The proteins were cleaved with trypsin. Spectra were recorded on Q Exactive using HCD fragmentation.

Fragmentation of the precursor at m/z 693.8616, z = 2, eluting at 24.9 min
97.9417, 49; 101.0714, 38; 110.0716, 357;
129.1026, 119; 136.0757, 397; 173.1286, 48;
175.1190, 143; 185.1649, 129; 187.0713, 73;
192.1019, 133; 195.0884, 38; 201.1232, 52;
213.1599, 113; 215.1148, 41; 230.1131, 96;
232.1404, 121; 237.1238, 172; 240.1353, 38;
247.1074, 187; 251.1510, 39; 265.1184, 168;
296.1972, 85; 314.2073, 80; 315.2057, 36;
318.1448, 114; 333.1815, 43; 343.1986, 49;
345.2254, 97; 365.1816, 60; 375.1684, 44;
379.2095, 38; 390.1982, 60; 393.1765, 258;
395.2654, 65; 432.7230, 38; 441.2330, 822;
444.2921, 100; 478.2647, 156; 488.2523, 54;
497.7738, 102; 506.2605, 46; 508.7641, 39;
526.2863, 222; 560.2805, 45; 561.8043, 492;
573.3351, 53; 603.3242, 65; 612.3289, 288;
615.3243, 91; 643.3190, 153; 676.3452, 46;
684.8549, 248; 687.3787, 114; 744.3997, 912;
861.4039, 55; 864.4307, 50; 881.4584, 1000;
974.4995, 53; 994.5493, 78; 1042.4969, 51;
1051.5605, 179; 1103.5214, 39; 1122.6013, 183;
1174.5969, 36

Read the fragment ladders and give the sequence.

Precursor (2+) at m/z 693.8616: neutral mass 1385.709 Da.

Reading from the C-terminal end, the y series starts at water plus a proton (19.018):
y1 175.1190: +156.1012 = R
y2 232.1404: +57.0214 = G
y3 345.2254: +113.0850 = L/I
y4 444.2921: +99.0667 = V
y5 573.3351: +129.0430 = E
y6 687.3787: +114.0436 = N
y7 744.3997: +57.0210 = G
y8 881.4584: +137.0587 = H
y9 994.5493: +113.0909 = L/I
y10 1051.5605: +57.0112 = G
y11 1122.6013: +71.0408 = A
MH+ exceeds the last y ion by 264.11, corresponding to tentatively T + Y, order unknown

In the b series, reading runs from the N-terminus and begins at a proton (1.007):
b2 265.1184: +264.1111 = tentatively T + Y, order unknown
b(n) 393.1765: +128.0581 = tentatively Q, or A + G, order unknown
b(n) 506.2605: +113.0840 = L/I
b(n) 643.3190: +137.0585 = H
b(n) 1042.4969: +399.1779 = an open gap
The last b ion falls 326.21 short of MH+ minus water, which corresponds to an open gap

The steps fix <gap 264.1111>AGLHGNEVLGR, where a mass stands for residues that they leave open. Leu and Ile weigh the same, so both are written L.

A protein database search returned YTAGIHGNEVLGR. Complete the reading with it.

YT weighs 264.111, for the gap of 264.1111.
Calculated mass 1385.705 Da; observed 1385.709 Da.

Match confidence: confident, 99%
Ions assigned: {"110.0716": "imm(H)", "136.0757": "imm(Y)", "175.1190": "y1", "185.1649": "internal-VL-CO", "195.0884": "internal-HG", "213.1599": "internal-VL", "215.1148": "y2-NH3", "230.1131": "internal-TAG", "232.1404": "y2", "237.1238": "a2", "247.1074": "b2-H2O", "251.1510": "internal-IH", "265.1184": "b2", "318.1448": "b3-H2O", "343.1986": "internal-TAGI", "345.2254": "y3", "365.1816": "a4", "375.1684": "b4-H2O", "379.2095": "internal-AGIH", "393.1765": "b4", "432.7230": "y8-NH3^2", "441.2330": "y8^2", "444.2921": "y4", "478.2647": "a5", "488.2523": "b5-H2O", "497.7738": "y9^2", "506.2605": "b5", "526.2863": "y10^2", "561.8043": "y11^2", "573.3351": "y5", "603.3242": "y12-H2O^2", "612.3289": "y12^2", "615.3243": "a6", "643.3190": "b6", "684.8549": "p-H2O^2", "687.3787": "y6", "744.3997": "y7", "864.4307": "y8-NH3", "881.4584": "y8", "994.5493": "y9", "1042.4969": "b10", "1051.5605": "y10", "1122.6013": "y11"}